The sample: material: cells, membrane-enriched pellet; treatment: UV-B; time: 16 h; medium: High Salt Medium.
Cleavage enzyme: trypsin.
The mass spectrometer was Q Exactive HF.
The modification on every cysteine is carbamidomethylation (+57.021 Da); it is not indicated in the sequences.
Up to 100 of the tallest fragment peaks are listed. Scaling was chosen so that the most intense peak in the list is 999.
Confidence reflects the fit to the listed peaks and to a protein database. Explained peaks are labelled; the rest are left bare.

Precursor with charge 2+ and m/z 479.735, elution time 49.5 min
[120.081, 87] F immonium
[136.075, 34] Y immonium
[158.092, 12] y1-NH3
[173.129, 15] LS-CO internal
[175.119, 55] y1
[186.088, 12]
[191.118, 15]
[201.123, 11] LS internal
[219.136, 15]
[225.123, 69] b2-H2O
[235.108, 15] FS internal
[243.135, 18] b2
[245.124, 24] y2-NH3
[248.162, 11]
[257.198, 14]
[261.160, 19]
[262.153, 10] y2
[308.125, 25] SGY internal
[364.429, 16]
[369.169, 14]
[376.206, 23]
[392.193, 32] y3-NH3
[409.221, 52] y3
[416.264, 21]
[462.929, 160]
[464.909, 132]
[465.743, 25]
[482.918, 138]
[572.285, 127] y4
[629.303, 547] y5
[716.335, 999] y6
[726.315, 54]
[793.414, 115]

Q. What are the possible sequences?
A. (ac)-SLSGYFSR
How sure: 0.99

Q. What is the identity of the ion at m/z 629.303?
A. For m/z 629.303, the assignment is y5: the last 5 residues (GYFSR), charge 1+.

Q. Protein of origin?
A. NADH dehydrogenase [ubiquinone] 1 alpha subcomplex subunit 12 (CHLRE_11g467767v5, Q6UP31), residues 2 to 9.

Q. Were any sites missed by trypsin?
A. The peptide contains none.

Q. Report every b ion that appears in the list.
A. b2.